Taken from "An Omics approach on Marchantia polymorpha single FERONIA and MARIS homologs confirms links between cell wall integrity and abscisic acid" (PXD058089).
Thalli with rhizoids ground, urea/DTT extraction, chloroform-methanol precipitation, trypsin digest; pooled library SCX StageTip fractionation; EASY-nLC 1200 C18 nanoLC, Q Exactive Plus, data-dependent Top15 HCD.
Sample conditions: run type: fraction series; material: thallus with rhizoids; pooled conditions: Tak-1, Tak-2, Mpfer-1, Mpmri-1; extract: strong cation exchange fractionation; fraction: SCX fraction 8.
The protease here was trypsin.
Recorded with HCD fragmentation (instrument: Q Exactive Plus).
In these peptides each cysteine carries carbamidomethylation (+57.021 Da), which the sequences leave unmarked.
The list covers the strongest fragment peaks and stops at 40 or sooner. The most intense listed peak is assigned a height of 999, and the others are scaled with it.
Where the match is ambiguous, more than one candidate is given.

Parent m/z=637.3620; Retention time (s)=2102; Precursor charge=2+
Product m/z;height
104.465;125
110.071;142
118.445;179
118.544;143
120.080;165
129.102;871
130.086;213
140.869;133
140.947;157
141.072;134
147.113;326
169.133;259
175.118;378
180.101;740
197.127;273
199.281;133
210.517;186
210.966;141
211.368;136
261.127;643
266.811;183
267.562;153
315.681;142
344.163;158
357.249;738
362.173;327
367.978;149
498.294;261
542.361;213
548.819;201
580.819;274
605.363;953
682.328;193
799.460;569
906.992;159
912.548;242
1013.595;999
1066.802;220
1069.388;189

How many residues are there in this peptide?
Its length is 11 residues.

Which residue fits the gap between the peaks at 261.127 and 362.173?
Here the gap is 101.046, a match for threonine (T) with its residue mass of 101.048.

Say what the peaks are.
129.102 [y1-18] | 130.086 [y1-17] | 147.113 [y1] | 197.127 [b2-64] | 261.127 [b2] | 344.163 [b3-18] | 357.249 [y3] | 362.173 [b3] | 498.294 [y9-18(2+)] | 542.361 [y5] | 548.819 [y10-64(2+)] | 580.819 [y10(2+)] | 605.363 [parent-64(2+)] | 799.460 [y7] | 912.548 [y8] | 1013.595 [y9]

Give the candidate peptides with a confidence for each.
LM[+15.9949]TLEQGKPLK (99%)

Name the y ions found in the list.
y1, y3, y5, y7, y8, y9 and y10.

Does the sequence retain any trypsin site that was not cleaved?
Zero missed sites.

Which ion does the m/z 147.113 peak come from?
m/z 147.113 is identified as y1, representing the last residue (K), charge 1+.

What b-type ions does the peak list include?
b2 and b3.